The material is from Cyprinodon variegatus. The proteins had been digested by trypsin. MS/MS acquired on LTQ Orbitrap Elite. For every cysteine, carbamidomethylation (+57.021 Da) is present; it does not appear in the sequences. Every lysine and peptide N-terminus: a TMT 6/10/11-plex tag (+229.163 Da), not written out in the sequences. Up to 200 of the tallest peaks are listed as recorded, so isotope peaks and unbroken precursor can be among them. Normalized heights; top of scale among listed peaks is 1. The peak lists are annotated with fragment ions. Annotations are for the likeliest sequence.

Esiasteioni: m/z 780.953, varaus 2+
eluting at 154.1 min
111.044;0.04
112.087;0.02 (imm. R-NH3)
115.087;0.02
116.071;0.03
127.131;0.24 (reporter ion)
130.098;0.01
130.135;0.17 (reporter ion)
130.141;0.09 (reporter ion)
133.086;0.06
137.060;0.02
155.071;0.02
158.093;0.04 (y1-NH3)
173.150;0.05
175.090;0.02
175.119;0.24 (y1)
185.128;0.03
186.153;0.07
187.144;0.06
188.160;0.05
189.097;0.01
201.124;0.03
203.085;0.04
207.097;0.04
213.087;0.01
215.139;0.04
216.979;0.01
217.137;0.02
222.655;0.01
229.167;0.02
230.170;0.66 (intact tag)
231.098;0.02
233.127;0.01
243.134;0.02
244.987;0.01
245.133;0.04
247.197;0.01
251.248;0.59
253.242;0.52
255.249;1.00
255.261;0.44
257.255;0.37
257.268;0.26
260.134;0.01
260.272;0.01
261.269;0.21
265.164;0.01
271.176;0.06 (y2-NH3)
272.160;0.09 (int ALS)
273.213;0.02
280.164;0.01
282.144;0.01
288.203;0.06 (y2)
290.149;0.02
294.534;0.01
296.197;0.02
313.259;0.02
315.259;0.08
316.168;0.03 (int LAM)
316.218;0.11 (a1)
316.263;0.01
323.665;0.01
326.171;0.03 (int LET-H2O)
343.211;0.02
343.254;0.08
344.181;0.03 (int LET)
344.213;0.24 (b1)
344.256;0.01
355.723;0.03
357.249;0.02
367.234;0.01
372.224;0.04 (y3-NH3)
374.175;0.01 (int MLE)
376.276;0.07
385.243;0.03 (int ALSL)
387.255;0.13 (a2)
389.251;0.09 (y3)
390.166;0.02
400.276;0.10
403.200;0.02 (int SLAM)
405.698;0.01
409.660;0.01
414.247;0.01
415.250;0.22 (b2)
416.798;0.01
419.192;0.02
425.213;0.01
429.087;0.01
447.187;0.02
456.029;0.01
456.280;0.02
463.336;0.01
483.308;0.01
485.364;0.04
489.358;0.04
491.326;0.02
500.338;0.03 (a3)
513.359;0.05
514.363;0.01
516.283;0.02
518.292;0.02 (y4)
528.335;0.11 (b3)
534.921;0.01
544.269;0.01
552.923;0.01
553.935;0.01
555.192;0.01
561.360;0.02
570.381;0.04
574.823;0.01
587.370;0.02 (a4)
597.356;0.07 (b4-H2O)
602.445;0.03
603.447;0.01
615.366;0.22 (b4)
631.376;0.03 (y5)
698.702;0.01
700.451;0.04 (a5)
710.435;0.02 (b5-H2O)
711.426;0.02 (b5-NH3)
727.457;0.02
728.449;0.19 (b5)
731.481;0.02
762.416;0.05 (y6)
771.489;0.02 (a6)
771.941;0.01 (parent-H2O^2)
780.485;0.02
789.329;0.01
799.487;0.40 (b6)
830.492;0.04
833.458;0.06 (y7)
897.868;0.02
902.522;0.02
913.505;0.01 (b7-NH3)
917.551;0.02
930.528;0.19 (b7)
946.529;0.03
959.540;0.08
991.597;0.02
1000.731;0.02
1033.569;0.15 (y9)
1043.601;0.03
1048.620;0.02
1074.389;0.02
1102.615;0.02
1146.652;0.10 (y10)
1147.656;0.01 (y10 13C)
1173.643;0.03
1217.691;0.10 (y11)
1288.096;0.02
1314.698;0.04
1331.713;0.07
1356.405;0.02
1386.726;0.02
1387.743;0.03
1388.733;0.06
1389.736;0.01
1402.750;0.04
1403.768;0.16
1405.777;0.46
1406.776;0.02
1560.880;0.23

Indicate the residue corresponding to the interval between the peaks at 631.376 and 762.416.
Gap 131.040: methionine (M), residue mass 131.040.

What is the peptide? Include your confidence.
NALSLAMLETIR
Chance of being right: 99%

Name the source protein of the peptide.
Enoyl-CoA hydratase domain-containing protein 3, mitochondrial (A0A3Q2DQE2), residues 56 to 67.

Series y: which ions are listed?
y1, y2, y3, y4, y5, y6, y7, y9, y10 and y11.